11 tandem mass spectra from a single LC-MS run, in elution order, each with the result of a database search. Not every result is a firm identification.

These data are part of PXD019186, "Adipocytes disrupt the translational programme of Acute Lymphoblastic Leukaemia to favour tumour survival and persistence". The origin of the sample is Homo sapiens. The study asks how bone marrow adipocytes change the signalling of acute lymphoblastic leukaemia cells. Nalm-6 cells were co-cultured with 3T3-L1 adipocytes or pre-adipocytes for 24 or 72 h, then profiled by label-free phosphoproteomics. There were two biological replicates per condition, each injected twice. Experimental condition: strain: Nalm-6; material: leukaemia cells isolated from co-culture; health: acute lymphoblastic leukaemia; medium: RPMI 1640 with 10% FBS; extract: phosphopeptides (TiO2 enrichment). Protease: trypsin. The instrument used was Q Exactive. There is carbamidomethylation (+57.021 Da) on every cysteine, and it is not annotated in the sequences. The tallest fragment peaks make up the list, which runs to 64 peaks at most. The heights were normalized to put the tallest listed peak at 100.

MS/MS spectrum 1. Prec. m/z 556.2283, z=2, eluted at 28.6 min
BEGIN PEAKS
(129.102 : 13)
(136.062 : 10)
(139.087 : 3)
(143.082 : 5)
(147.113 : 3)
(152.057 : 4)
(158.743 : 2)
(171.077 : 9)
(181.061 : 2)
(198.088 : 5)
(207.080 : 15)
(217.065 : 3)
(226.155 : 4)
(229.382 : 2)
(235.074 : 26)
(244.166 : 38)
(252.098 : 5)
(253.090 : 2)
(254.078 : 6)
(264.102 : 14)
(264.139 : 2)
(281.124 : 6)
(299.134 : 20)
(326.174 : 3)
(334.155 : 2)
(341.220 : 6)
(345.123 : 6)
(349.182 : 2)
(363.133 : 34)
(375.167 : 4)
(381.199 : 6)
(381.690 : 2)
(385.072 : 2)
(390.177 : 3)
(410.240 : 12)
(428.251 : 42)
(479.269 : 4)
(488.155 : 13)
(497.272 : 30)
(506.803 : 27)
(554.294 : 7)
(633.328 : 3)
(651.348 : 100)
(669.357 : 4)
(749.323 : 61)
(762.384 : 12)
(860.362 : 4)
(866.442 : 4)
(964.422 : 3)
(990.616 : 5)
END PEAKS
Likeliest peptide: M[Oxidation]SQPGS[Phospho]PSPK - 0.90; else M[Oxidation]SQPGSPS[Phospho]PK - 0.05
Theoretical neutral mass: 1110.4417 Da; Precursor error: +0.3 ppm; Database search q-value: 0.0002; Organism: Homo sapiens
Labelled peaks for the leading candidate: 129.10 (y1-H2O), 147.11 (y1), 171.08 (b2-CH4SO), 207.08 (a2), 217.07 (b2-H2O), 226.16 (y2-H2O), 235.07 (b2), 244.17 (y2), 299.13 (b3-CH4SO), 326.17 (y7-H3PO4²⁺), 345.12 (b3-H2O), 363.13 (b3), 375.17 (y7²⁺), 410.24 (y4-H2O), 428.25 (y4), 497.27 (y5-H3PO4), 554.29 (y6-H3PO4), 651.35 (y7-H3PO4), 749.32 (y7), 860.36 (y8-NH3), 866.44 (y9-H3PO4), 964.42 (y9)

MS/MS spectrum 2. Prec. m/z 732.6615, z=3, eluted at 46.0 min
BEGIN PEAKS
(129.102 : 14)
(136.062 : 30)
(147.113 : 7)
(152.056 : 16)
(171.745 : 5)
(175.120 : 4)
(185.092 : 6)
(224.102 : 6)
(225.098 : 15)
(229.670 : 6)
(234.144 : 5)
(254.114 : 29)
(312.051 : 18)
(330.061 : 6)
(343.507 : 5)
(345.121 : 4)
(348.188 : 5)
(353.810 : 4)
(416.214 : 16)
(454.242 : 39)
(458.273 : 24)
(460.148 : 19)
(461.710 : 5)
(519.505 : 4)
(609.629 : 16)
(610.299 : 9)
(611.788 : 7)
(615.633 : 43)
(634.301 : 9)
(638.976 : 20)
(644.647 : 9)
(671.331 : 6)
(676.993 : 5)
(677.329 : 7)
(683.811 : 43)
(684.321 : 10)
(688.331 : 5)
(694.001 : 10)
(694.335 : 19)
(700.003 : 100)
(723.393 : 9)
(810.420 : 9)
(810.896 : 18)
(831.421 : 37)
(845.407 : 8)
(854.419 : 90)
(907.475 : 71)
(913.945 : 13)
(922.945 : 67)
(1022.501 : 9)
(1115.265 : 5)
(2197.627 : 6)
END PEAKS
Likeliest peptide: S[Phospho]PSHSSSNRPFTPPTSTGGSK - 0.60; else SPS[Phospho]HSSSNRPFTPPTSTGGSK - 0.25
Organism: Homo sapiens
Labelled peaks for the leading candidate: 129.10 (y1-H2O), 147.11 (y1), 185.09 (PS internal), 225.10 (SH internal), 234.14 (y2), 254.11 (b3-H3PO4), 348.19 (y4), 416.21 (y9²⁺), 461.71 (b9-H3PO4²⁺), 615.63 (y18³⁺), 644.65 (y19³⁺), 676.99 (y20³⁺), 677.33 (y20³⁺ M+1), 700.00 (prec-H3PO4³⁺), 810.90 (y16²⁺), 831.42 (y9), 845.41 (y17-H2O²⁺), 854.42 (y17²⁺), 913.95 (y18-H2O²⁺), 922.95 (y18²⁺)

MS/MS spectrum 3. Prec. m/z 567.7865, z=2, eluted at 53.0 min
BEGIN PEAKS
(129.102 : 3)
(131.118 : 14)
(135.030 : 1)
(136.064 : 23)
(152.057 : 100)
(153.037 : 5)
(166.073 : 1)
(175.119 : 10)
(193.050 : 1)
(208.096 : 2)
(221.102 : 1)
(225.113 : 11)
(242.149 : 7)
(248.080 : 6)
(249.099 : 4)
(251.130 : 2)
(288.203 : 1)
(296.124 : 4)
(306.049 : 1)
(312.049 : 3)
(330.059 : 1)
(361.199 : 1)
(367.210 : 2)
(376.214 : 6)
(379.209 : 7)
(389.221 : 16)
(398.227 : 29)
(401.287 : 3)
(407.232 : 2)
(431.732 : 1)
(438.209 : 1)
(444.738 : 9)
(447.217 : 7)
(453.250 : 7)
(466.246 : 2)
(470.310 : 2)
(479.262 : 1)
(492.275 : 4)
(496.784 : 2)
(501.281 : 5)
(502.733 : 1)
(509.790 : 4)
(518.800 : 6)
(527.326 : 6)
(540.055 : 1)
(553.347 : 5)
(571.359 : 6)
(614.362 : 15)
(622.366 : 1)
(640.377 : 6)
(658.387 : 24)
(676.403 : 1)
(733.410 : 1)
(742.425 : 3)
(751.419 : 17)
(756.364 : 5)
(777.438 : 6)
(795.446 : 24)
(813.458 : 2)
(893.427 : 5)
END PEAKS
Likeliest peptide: LQHSTS[Phospho]ILR - 0.85; else LQHST[Phospho]SILR - 0.10
Theoretical neutral mass: 1133.5594 Da; Precursor error: -0.9 ppm; Organism: Homo sapiens
Labelled peaks for the leading candidate: 175.12 (y1), 225.11 (b4-NH3²⁺), 242.15 (b2), 288.20 (y2), 361.20 (b3-H2O), 379.21 (b3), 398.23 (y7-H3PO4²⁺), 401.29 (y3), 438.21 (y7-H2O²⁺), 447.22 (y7²⁺), 466.25 (b4), 470.31 (y4-H3PO4), 502.73 (y8-NH3²⁺), 518.80 (prec-H3PO4²⁺), 571.36 (y5-H3PO4), 658.39 (y6-H3PO4), 756.36 (y6), 795.45 (y7-H3PO4), 893.43 (y7)

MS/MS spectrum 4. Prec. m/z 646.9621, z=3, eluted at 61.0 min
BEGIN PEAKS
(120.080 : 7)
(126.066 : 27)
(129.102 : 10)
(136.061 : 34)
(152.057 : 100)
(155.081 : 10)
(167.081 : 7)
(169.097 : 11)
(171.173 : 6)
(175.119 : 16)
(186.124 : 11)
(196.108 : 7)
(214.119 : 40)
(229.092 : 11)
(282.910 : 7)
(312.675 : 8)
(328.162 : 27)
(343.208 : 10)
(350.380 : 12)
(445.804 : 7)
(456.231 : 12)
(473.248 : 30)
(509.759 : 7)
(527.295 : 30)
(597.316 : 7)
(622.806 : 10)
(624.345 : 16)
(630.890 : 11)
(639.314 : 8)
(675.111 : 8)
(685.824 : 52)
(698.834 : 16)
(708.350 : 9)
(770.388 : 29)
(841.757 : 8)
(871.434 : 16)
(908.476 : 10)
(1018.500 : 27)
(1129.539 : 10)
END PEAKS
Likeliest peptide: VNNVTS[Phospho]PEFTSVQHGSR - 0.85; else VNNVT[Phospho]SPEFTSVQHGSR - 0.10
Theoretical neutral mass: 1937.8633 Da; Precursor error: +0.6 ppm
Labelled peaks for the leading candidate: 120.08 (F immonium), 175.12 (y1), 186.12 (a2), 196.11 (b2-H2O), 214.12 (b2), 328.16 (b3), 456.23 (y4), 509.76 (y9²⁺), 622.81 (y11²⁺), 770.39 (y7), 871.43 (y8), 1018.50 (y9), 1129.54 (y10-H2O)

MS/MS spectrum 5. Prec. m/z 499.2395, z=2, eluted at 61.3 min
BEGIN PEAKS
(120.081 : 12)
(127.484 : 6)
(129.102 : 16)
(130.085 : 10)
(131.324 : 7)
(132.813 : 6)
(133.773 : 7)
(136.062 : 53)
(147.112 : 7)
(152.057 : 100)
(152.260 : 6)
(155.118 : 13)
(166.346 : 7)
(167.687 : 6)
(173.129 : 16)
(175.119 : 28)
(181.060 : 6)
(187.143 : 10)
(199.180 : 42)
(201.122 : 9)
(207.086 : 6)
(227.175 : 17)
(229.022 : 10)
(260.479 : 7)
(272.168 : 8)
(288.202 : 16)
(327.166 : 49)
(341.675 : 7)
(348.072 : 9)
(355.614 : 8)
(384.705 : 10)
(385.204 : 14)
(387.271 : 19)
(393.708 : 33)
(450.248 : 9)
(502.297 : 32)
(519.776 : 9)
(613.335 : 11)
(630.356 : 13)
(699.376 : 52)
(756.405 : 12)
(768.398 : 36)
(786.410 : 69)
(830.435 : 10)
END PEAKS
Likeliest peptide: LSS[Phospho]QDVLR - 0.99
Theoretical neutral mass: 996.4641 Da; Precursor error: +0.3 ppm; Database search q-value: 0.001; Organism: Homo sapiens
Labelled peaks: 173.13 (a2), 175.12 (y1), 201.12 (b2), 288.20 (y2), 387.27 (y3), 393.71 (y7-H3PO4²⁺), 450.25 (prec-H3PO4²⁺), 502.30 (y4), 613.34 (y5-NH3), 630.36 (y5), 699.38 (y6-H3PO4), 786.41 (y7-H3PO4)

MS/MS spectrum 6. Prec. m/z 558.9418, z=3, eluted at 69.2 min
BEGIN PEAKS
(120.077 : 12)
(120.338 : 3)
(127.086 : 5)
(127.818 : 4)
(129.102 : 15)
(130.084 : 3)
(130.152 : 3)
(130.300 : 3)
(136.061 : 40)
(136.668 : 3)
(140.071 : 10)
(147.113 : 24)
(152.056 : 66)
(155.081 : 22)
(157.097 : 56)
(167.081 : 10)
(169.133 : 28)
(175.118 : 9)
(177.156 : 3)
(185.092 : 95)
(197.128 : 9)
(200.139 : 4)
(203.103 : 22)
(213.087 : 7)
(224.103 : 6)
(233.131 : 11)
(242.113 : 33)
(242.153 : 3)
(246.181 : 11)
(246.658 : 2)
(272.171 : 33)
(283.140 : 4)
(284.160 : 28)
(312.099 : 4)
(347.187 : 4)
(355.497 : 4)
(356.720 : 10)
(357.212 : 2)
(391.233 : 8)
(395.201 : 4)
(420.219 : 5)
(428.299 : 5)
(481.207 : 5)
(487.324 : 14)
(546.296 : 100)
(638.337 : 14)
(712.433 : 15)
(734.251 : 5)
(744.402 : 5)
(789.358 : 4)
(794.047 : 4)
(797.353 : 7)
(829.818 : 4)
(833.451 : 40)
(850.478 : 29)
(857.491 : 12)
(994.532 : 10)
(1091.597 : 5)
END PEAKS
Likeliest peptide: SPVPSPGSSS[Phospho]PQLQVK - 0.65; else SPVPS[Phospho]PGSSSPQLQVK - 0.15; else SPVPSPGSS[Phospho]SPQLQVK - 0.05
Organism: Homo sapiens
Labelled peaks for the leading candidate: 129.10 (y1-H2O), 130.08 (y1-NH3), 147.11 (y1), 157.10 (a2), 167.08 (b2-H2O), 185.09 (b2), 224.10 (SPG-H2O internal), 242.11 (SPG internal), 246.18 (y2), 284.16 (b3), 356.72 (y6²⁺), 357.21 (y3-NH3), 391.23 (y7-H3PO4²⁺), 487.32 (y4), 712.43 (y6)

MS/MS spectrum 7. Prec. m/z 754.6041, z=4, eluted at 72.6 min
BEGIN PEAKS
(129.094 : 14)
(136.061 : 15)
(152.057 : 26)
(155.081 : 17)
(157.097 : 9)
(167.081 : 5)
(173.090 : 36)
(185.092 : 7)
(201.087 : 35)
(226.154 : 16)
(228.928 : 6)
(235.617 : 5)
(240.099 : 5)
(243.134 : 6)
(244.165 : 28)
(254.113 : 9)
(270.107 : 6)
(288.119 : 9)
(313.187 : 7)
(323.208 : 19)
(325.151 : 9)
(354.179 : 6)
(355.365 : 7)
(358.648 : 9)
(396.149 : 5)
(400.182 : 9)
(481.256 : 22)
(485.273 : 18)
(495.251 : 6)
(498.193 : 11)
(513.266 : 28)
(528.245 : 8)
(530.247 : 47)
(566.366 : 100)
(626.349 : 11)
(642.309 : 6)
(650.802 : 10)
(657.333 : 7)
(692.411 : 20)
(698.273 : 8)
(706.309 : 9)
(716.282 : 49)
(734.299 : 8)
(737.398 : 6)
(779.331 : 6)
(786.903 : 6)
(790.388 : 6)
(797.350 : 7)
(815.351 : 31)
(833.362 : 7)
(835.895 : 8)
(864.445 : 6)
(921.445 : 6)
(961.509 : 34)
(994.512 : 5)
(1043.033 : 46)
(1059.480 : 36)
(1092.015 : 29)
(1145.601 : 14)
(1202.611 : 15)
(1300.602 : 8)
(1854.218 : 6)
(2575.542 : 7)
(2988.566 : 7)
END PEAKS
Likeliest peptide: AESSSGGGTVPSSAGILEQGPSPGDGS[Phospho]PPKPK - 0.90
Theoretical neutral mass: 3014.3870 Da; Precursor error: +0.1 ppm; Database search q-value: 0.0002; Organism: Homo sapiens
Labelled peaks: 155.08 (GP internal), 157.10 (PS-CO internal), 167.08 (PS-H2O internal), 173.09 (a2), 185.09 (PS internal), 201.09 (b2), 226.15 (y2-H2O), 243.13 (LE internal), 244.17 (y2), 270.11 (b3-H2O), 288.12 (b3), 323.21 (PPK internal), 400.18 (PSSAG internal), 481.26 (y10-H3PO4²⁺), 513.27 (PSSAGI internal), 530.25 (y10²⁺), 566.37 (y5), 650.80 (y13²⁺), 692.41 (y7-H3PO4), 706.31 (y14-NH3²⁺), 716.28 (b9-H2O), 734.30 (b9), 786.90 (y16-H3PO4²⁺), 790.39 (y7), 815.35 (b10-H2O), 833.36 (b10), 835.90 (y16²⁺), 864.45 (y9-H3PO4), 961.51 (y10-H3PO4), 994.51 (y21-H3PO4²⁺), 1043.03 (y22-H3PO4²⁺), 1059.48 (y10), 1092.02 (y22²⁺), 1145.60 (y12-H3PO4), 1202.61 (y13-H3PO4), 1300.60 (y13)

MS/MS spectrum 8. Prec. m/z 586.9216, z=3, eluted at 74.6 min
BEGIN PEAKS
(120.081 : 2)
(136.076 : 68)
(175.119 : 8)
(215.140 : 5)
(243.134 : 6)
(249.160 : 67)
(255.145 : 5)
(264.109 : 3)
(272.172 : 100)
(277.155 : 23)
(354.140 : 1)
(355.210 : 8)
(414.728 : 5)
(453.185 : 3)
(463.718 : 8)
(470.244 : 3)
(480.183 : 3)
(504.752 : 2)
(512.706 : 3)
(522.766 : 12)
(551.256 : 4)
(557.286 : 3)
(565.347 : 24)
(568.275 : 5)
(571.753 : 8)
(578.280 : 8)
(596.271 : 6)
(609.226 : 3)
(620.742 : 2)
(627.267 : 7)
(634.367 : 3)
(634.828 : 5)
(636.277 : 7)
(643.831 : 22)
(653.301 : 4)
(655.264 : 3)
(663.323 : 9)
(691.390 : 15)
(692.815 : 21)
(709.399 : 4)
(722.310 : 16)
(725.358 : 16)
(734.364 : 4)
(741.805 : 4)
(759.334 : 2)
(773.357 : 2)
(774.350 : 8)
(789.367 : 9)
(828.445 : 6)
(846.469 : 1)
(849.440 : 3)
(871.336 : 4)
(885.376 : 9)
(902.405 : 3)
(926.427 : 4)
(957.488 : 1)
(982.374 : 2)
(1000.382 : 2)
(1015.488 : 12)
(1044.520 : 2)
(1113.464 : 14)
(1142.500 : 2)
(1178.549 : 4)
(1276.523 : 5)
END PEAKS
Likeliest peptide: IYLESEHGS[Phospho]PLT[Phospho]PR - 0.99
Theoretical neutral mass: 1757.7427 Da; Precursor error: +0.2 ppm; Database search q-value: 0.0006; Organism: Homo sapiens
Labelled peaks: 136.08 (Y immonium), 175.12 (y1), 215.14 (LE-CO internal), 243.13 (LE internal), 249.16 (a2), 255.15 (y2-NH3), 272.17 (y2), 277.16 (b2), 354.14 (SEH internal), 355.21 (y3-H3PO4), 453.19 (y3), 463.72 (y8-H3PO4²⁺), 512.71 (y8²⁺), 565.35 (y5-H3PO4), 571.75 (y10-H3PO4²⁺), 620.74 (y10²⁺), 636.28 (y11-H3PO4²⁺), 663.32 (y5), 692.82 (y12-H3PO4²⁺), 741.81 (y12²⁺), 774.35 (y13-H3PO4²⁺), 789.37 (y7-H3PO4), 926.43 (y8-H3PO4), 1142.50 (y10-H3PO4)

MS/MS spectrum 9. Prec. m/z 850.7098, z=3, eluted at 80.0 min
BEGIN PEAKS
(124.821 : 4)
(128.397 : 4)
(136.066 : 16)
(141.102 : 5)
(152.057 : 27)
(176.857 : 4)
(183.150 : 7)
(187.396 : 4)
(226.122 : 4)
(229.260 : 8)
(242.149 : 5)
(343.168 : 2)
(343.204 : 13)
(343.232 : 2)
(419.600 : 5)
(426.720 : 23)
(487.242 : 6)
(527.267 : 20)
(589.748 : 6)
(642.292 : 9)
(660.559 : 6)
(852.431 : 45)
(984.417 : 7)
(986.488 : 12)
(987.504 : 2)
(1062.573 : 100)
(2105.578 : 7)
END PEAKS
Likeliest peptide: STLQDSDEYS[Phospho]NPAPLPLDQHSR - 0.15; else S[Phospho]TLQDSDEYSNPAPLPLDQHSR - 0.15; else STLQDS[Phospho]DEYSNPAPLPLDQHSR - 0.10; else ST[Phospho]LQDSDEYSNPAPLPLDQHSR - 0.10
Labelled peaks for the leading candidate: 242.15 (LQ internal), 426.72 (y7²⁺), 527.27 (y4), 642.29 (y5), 852.43 (y7), 1062.57 (y9)

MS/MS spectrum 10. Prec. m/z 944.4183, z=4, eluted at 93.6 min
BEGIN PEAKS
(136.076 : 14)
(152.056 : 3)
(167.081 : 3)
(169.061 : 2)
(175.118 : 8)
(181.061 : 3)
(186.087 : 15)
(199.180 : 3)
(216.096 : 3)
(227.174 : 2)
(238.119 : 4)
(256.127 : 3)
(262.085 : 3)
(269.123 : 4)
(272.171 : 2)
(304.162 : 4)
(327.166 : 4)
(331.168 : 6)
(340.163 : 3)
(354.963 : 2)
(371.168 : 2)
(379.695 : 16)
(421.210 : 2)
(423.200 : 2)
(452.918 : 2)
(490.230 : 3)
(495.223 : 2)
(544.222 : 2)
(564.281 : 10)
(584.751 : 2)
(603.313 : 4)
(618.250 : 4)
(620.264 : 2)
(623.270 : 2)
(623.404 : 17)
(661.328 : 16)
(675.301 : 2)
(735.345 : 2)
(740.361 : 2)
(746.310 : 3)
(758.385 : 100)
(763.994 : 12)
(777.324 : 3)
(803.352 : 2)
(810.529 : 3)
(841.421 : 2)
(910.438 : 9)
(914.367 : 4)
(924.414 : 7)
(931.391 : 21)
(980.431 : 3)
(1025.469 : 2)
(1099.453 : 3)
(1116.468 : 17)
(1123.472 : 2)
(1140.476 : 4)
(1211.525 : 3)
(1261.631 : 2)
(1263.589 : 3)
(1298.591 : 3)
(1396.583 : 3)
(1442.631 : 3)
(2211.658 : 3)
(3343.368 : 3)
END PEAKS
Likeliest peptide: GQPGNAYDGAGQPSAAYLSMSQGAVANANST[Phospho]PPPYER - 0.85; else GQPGNAYDGAGQPSAAYLSMSQGAVANANS[Phospho]TPPPYER - 0.05
Theoretical neutral mass: 3773.6417 Da; Precursor error: +0.6 ppm; Organism: Homo sapiens
Labelled peaks for the leading candidate: 136.08 (Y immonium), 169.06 (b2-NH3), 175.12 (y1), 186.09 (b2), 216.10 (SQ internal), 238.12 (PSA-H2O internal), 256.13 (PSA internal), 269.12 (PGN internal), 304.16 (y2), 327.17 (PSAA internal), 331.17 (y5²⁺), 340.16 (b4), 371.17 (ANAN internal), 379.70 (y6²⁺), 421.21 (y7-H3PO4²⁺), 490.23 (PSAAY internal), 564.28 (y4), 603.31 (PSAAYL internal), 618.25 (PGNAYD internal), 661.33 (y5), 740.36 (y6-H2O), 758.39 (y6), 803.35 (y15-H2O²⁺), 841.42 (y7-H3PO4), 914.37 (b10-NH3), 931.39 (b10), 1099.45 (b12-NH3), 1116.47 (b12), 1140.48 (y9), 1211.53 (y10), 1298.59 (y12-H3PO4), 1396.58 (y12), 1442.63 (b16)

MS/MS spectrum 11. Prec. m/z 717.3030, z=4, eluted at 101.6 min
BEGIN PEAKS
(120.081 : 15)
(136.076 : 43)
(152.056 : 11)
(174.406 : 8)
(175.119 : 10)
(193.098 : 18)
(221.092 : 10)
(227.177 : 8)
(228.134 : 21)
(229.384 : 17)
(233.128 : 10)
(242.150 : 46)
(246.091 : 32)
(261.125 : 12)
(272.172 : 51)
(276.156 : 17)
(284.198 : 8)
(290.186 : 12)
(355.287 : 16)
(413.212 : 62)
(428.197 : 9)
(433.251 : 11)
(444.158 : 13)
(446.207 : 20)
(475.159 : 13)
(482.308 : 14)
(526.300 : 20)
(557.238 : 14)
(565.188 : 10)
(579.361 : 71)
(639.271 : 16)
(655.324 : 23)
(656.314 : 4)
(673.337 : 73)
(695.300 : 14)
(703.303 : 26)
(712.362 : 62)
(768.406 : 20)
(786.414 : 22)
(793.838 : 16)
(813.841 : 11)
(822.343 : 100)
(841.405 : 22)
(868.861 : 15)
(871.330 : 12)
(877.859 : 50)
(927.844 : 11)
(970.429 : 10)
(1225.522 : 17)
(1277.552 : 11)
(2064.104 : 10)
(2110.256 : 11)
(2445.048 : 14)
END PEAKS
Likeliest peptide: VQSGMGLILQGYES[Phospho]GS[Phospho]EEEGEIHEK - 0.40; else VQSGMGLILQGY[Phospho]ESGS[Phospho]EEEGEIHEK - 0.35; else VQSGMGLILQGY[Phospho]ES[Phospho]GSEEEGEIHEK - 0.15
Organism: Homo sapiens
Labelled peaks for the leading candidate: 136.08 (Y immonium), 228.13 (b2), 246.09 (GMG internal), 276.16 (y2), 284.20 (GLI internal), 413.21 (y3), 526.30 (y4), 655.32 (b7-H2O), 656.31 (b7-NH3), 673.34 (b7), 712.36 (y6), 768.41 (b8-H2O), 786.41 (b8), 841.41 (y7), 871.33 (y15-H3PO4²⁺), 970.43 (y8), 1225.52 (y11-H3PO4)